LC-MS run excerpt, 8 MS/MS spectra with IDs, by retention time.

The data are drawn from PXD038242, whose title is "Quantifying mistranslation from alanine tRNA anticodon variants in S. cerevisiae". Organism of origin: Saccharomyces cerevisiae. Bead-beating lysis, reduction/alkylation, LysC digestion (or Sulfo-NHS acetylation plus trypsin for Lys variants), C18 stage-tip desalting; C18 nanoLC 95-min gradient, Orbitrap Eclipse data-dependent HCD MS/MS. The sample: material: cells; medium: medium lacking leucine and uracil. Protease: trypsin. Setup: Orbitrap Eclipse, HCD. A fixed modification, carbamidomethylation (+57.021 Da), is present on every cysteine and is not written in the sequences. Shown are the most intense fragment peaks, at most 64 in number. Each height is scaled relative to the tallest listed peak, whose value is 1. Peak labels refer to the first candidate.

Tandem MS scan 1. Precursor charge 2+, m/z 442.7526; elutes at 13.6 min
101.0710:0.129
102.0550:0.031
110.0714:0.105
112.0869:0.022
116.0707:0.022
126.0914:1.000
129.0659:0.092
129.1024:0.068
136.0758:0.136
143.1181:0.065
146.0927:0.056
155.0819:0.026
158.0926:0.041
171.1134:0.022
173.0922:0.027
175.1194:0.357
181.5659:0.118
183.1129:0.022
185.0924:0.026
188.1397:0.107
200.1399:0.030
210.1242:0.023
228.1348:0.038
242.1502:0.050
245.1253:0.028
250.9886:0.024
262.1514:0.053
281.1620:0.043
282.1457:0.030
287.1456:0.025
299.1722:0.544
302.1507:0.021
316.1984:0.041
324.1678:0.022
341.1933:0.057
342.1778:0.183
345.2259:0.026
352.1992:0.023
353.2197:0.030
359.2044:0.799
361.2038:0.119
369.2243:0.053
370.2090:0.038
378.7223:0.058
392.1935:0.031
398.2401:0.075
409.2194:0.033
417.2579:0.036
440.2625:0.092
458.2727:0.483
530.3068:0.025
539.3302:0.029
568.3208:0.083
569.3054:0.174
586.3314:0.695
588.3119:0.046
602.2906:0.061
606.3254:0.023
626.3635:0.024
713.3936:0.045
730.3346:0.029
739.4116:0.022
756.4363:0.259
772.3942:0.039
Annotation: {"175.12": "y1 +R", "262.15": "y2 +S", "359.20": "y3 +P", "458.27": "y4 +V", "586.33": "y5 +Q", "756.44": "y6 +K(ac)", "378.72": "y6++", "129.07": "b2 +GA", "299.17": "b3 +K(ac)", "158.09": "y1-NH3", "245.13": "y2-NH3", "341.19": "y3-H2O", "342.18": "y3-NH3", "440.26": "y4-H2O", "568.32": "y5-H2O", "569.31": "y5-NH3", "739.41": "y6-NH3", "370.21": "y6-NH3++", "281.16": "b3-H2O", "282.15": "b3-NH3", "409.22": "b4-H2O", "606.33": "b6-NH3", "101.07": "a2", "185.09": "PS internal", "200.14": "QV-CO internal", "228.13": "QV internal", "242.15": "AK(ac) internal", "398.24": "K(ac)QV internal", "112.09": "immonium R-NH3", "126.09": "immonium K(ac)-NH3", "143.12": "immonium K(ac)"}
Top candidate: GAK(ac)QVPSR
Certainty: very strong, 99%
Looks chimeric with: ATSSVAPPR (2+), giving b2 173.09, y3 369.22, y5 539.33, y6 626.36, y7 713.39

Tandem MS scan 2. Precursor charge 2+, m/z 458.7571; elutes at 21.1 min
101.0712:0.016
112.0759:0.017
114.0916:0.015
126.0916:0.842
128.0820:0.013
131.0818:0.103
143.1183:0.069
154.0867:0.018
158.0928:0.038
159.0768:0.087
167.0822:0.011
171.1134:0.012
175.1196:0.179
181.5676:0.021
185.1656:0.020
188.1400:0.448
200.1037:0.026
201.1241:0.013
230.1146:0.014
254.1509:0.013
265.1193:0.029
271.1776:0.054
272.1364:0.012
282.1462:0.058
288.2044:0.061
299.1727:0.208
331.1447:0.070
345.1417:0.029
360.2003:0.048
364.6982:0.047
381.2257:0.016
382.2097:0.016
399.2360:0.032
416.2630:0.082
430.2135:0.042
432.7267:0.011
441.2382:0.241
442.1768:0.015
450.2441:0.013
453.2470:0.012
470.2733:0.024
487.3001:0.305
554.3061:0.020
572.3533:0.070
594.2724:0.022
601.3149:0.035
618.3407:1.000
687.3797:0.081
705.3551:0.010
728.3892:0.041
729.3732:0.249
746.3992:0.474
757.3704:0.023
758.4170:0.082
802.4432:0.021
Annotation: {"175.12": "y1 +R", "288.20": "y2 +I", "416.26": "y3 +Q", "487.30": "y4 +A", "618.34": "y5 +M", "746.40": "y6 +Q", "299.17": "b2 +K(ac)Q", "430.21": "b3 +M", "158.09": "y1-NH3", "399.24": "y3-NH3", "470.27": "y4-NH3", "601.31": "y5-NH3", "729.37": "y6-NH3", "282.15": "b2-NH3", "143.12": "a1", "271.18": "a2", "450.24": "prec-NH3++", "200.10": "AQ internal", "331.14": "QMA internal", "101.07": "immonium Q", "126.09": "immonium K(ac)-NH3"}
Top candidate: K(ac)QMAQIR
Certainty: strong, 90%
Not ruled out: (ac)-KQMAQIR [very weak, 5%]
Positional isomers that this scan does not fully resolve.

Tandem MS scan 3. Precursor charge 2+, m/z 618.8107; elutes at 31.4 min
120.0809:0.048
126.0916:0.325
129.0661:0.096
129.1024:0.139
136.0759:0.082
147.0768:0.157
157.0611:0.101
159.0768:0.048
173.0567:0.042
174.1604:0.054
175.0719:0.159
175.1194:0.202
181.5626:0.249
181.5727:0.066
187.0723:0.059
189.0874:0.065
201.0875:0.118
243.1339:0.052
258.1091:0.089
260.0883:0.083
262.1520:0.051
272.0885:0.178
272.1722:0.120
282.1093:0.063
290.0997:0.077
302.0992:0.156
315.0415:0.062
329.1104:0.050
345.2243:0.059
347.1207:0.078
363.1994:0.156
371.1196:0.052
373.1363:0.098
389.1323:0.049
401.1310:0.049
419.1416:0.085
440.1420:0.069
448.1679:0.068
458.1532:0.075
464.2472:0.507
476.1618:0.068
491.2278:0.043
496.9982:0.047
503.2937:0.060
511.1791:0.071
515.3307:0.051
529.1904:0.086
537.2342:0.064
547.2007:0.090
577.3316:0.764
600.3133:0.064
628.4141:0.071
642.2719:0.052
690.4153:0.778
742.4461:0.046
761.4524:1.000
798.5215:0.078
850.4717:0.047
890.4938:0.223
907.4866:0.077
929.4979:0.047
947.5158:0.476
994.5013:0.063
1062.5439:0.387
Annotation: {"175.12": "y1 +R", "262.15": "y2 +S", "363.20": "y3 +T", "464.25": "y4 +T", "577.33": "y5 +L", "690.42": "y6 +L", "761.45": "y7 +A", "890.49": "y8 +E", "947.52": "y9 +G", "1062.54": "y10 +D", "175.07": "b2 +SS", "290.10": "b3 +D", "347.12": "b4 +G", "476.16": "b5 +E", "547.20": "b6 +A", "157.06": "b2-H2O", "272.09": "b3-H2O", "329.11": "b4-H2O", "458.15": "b5-H2O", "529.19": "b6-H2O", "642.27": "b7-H2O", "147.08": "a2", "448.17": "a5", "159.08": "GE-CO internal", "173.06": "DG internal", "187.07": "GE internal", "189.09": "TS internal", "201.09": "EA internal", "258.11": "GEA internal", "260.09": "SDG internal", "302.10": "DGE internal", "373.14": "DGEA internal", "389.13": "SDGE internal"}
Top candidate: SSDGEALLTTSR
Certainty: very strong, 99%

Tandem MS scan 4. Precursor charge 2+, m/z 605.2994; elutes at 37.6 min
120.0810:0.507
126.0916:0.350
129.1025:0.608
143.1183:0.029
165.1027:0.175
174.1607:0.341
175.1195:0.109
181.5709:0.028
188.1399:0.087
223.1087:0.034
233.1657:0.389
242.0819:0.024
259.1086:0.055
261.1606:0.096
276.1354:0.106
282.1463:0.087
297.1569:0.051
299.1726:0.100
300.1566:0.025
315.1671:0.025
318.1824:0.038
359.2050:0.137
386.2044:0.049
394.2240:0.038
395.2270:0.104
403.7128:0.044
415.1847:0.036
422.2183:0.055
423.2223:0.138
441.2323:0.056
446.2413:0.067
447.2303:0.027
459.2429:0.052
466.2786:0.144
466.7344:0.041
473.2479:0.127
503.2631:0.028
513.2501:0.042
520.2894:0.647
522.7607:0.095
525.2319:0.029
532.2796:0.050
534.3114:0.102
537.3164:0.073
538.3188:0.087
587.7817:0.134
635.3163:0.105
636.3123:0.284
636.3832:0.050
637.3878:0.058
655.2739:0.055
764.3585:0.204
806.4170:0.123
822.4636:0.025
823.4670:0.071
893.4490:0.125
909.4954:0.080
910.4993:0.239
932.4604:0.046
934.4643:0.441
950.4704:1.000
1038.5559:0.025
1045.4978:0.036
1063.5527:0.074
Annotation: {"175.12": "y1 +R", "520.29": "y4 +PTF", "635.32": "y5 +D", "764.36": "y6 +E", "934.46": "y7 +K(ac)", "276.14": "b2 +FQ", "446.24": "b3 +K(ac)", "503.26": "y4-NH3", "1045.50": "y8-NH3", "522.76": "y8-H2O++", "259.11": "b2-NH3", "415.18": "K(ac)ED internal", "120.08": "immonium F", "126.09": "immonium K(ac)-NH3", "143.12": "immonium K(ac)"}
Top candidate: FQK(ac)EDPTFR
Certainty: very strong, 99%

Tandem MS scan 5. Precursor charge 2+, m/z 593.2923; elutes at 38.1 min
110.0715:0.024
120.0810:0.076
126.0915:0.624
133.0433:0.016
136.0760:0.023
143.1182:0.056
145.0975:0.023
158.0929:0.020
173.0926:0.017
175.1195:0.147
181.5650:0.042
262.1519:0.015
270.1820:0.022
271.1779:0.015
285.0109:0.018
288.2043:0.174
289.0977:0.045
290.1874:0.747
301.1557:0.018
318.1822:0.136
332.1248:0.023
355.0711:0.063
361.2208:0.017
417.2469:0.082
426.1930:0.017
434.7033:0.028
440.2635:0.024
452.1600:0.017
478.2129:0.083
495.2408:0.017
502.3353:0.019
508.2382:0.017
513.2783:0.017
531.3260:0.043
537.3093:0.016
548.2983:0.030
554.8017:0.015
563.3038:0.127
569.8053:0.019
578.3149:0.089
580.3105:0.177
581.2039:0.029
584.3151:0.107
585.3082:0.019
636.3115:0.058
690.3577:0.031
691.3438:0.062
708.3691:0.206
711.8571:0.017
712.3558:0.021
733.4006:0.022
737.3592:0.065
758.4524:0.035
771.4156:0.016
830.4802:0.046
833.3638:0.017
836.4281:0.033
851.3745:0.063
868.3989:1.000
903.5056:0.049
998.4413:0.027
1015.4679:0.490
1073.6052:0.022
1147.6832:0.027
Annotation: {"175.12": "y1 +R", "288.20": "y2 +I", "417.25": "y3 +E", "580.31": "y4 +Y", "708.37": "y5 +Q", "868.40": "y6 +C", "434.70": "y6++", "1015.47": "y7 +F", "508.24": "y7++", "318.18": "b2 +K(ac)F", "478.21": "b3 +C", "158.09": "y1-NH3", "271.18": "y2-NH3", "690.36": "y5-H2O", "691.34": "y5-NH3", "851.37": "y6-NH3", "426.19": "y6-NH3++", "998.44": "y7-NH3", "301.16": "b2-NH3", "143.12": "a1", "290.19": "a2", "289.10": "CQ internal", "452.16": "CQY internal", "581.20": "CQYE internal", "120.08": "immonium F", "126.09": "immonium K(ac)-NH3", "133.04": "immonium C(cam)", "136.08": "immonium Y"}
Top candidate: K(ac)FCQYEIR
Certainty: very strong, 99%

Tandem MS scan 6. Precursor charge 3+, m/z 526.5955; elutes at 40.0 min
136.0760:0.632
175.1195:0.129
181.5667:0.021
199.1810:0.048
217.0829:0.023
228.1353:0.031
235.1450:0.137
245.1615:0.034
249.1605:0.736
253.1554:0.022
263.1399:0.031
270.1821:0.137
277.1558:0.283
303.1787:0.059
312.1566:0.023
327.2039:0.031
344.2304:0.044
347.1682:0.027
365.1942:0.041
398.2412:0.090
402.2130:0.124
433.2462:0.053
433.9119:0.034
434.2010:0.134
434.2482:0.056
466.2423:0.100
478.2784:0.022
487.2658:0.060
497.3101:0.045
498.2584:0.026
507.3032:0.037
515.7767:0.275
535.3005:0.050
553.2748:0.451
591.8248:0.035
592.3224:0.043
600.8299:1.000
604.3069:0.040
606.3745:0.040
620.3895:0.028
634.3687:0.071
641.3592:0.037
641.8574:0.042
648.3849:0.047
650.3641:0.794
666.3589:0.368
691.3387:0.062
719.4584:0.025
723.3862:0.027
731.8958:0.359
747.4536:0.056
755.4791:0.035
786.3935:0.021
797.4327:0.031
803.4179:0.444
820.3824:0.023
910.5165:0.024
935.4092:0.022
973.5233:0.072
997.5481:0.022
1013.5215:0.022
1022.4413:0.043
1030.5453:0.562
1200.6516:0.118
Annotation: {"175.12": "y1 +R", "347.17": "y3 +GD", "434.20": "y4 +S", "604.31": "y5 +K(ac)", "691.34": "y6 +S", "820.38": "y7 +E", "935.41": "y8 +D", "1022.44": "y9 +S", "199.18": "a2"}
Top candidate: LLDTLSDESK(ac)SGDR
Certainty: strong, 90%

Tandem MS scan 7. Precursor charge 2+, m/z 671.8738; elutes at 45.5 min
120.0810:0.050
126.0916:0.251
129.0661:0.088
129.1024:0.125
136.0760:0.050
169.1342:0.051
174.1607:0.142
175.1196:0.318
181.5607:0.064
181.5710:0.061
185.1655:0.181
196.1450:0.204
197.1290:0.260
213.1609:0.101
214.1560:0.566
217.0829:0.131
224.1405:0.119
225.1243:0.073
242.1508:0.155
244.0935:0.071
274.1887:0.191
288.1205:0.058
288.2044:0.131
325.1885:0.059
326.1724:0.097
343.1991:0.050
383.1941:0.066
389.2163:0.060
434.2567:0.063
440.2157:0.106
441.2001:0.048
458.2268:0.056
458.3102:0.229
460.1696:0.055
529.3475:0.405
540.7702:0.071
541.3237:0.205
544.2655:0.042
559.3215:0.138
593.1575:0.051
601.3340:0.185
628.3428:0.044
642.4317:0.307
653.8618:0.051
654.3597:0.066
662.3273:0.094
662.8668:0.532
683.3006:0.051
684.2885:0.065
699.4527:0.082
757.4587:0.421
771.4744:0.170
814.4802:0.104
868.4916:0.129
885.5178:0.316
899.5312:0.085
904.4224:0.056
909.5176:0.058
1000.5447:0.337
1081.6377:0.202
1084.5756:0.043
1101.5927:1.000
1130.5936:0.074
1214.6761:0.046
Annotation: {"175.12": "y1 +R", "288.20": "y2 +I", "458.31": "y3 +K(ac)", "529.35": "y4 +A", "642.43": "y5 +L", "757.46": "y6 +D", "885.52": "y7 +Q", "1000.54": "y8 +D", "1101.59": "y9 +T", "1214.68": "y10 +I", "242.15": "b2 +QI", "343.20": "b3 +T", "458.23": "b4 +D", "868.49": "y7-NH3", "434.26": "y7-H2O++", "1084.58": "y9-NH3", "224.14": "b2-H2O", "225.12": "b2-NH3", "325.19": "b3-H2O", "326.17": "b3-NH3", "440.22": "b4-H2O", "441.20": "b4-NH3", "683.30": "b6-H2O", "684.29": "b6-NH3", "214.16": "a2", "662.87": "prec-H2O++", "217.08": "TD internal", "244.09": "DQ internal", "460.17": "TDQD internal", "126.09": "immonium K(ac)-NH3"}
Top candidate: QITDQDLAK(ac)IR
Certainty: very strong, 99%

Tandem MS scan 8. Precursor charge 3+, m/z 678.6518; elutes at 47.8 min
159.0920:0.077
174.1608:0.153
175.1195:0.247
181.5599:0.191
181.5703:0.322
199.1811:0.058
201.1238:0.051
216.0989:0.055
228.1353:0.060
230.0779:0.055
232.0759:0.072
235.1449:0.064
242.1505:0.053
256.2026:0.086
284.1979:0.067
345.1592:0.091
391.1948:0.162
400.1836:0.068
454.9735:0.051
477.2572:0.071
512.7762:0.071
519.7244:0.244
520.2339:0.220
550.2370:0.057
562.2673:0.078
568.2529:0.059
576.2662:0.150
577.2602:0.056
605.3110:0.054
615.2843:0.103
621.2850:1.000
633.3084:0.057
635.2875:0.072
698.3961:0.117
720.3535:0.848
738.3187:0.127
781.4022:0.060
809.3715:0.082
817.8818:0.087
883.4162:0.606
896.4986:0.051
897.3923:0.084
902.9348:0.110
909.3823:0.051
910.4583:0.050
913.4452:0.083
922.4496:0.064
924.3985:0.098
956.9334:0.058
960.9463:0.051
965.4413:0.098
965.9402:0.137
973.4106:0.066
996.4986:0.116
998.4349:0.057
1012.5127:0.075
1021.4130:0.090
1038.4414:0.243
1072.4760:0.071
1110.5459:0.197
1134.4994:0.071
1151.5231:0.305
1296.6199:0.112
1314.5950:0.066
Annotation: {"175.12": "y1 +R", "391.19": "y3 +TD", "520.23": "y4 +E", "621.29": "y5 +T", "720.35": "y6 +V", "883.42": "y7 +Y", "996.50": "y8 +L", "1110.55": "y9 +N", "1296.62": "y10 +W", "817.88": "y13++ +SNH", "902.93": "y14++ +K(ac)", "230.08": "b2 +ND", "400.18": "b3 +K(ac)", "738.32": "b6 +SNH", "924.40": "b7 +W", "1038.44": "b8 +N", "519.72": "b8++", "1151.52": "b9 +L", "576.27": "b9++", "1314.60": "b10 +Y", "809.37": "y13-NH3++", "1021.41": "b8-NH3", "1134.50": "b9-NH3", "201.12": "VT internal", "228.14": "NL internal", "159.09": "immonium W"}
Top candidate: NDK(ac)SNHWNLYVTETDR
Certainty: very strong, 99%